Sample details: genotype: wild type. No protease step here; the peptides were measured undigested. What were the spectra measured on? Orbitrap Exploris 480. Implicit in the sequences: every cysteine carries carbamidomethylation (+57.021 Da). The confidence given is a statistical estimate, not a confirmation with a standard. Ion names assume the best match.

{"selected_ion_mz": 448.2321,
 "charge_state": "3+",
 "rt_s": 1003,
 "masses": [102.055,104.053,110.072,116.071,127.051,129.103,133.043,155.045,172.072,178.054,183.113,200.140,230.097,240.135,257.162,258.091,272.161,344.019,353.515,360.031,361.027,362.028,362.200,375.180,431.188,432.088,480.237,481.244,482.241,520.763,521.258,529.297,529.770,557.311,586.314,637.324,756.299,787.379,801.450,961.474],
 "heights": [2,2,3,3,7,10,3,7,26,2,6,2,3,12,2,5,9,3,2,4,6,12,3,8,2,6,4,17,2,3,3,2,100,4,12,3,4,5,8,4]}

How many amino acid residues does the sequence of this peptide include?
It contains 13 residues.

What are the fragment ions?
272.161 y3, 529.297 y5, 801.450 y8, 961.474 y9, 481.244 y9++, 529.770 y10++, 353.515 y10+++, 586.314 y11++, 172.072 b2, 520.763 y10-H2O++, 521.258 y10-NH3++, 155.045 b2-NH3, 257.162 a3, 230.097 internal PC-CO, 258.091 internal PC, 102.055 immonium E, 133.043 immonium C(cam)

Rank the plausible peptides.
GNIPCGSKEKPGV
Assignment confidence: very high
Other contenders: -